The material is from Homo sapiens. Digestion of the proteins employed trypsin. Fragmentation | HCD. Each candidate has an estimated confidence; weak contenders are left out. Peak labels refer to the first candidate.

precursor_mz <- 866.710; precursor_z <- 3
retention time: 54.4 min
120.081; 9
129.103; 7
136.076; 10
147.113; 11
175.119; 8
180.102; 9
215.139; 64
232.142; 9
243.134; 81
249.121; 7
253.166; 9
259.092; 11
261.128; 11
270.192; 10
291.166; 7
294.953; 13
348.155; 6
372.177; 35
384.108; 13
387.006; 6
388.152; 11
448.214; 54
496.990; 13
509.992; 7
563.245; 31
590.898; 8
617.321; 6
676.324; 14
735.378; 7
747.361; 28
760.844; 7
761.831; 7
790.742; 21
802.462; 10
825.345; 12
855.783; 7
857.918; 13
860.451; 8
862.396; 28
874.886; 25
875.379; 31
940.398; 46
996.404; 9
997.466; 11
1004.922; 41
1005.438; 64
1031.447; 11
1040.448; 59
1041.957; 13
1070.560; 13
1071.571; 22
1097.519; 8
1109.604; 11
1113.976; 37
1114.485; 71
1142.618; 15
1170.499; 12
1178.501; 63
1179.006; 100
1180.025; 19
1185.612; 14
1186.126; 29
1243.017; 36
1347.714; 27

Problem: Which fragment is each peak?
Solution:
120.081 F immonium
175.119 y(1)
215.139 a(2)
232.142 y(2)
243.134 b(2)
259.092 int EE
348.155 int EFA
372.177 b(3)
448.214 y(4)
563.245 y(5)
676.324 y(6)
747.361 y(7)
825.345 y(14)(2+)
862.396 y(8)
874.886 y(15)(2+)
940.398 y(16)(2+)
996.404 y(17)-17(2+)
1004.922 y(17)(2+)
1031.447 y(18)-18(2+)
1040.448 y(18)(2+)
1113.976 y(19)(2+)
1114.485 y(19)(2+) iso1
1178.501 y(20)(2+)
1179.006 y(20)(2+) iso1
1243.017 y(21)(2+)

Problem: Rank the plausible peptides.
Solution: IEEFAEMVEREEEDDALDSEGR, 99%

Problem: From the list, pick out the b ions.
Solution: b2 and b3.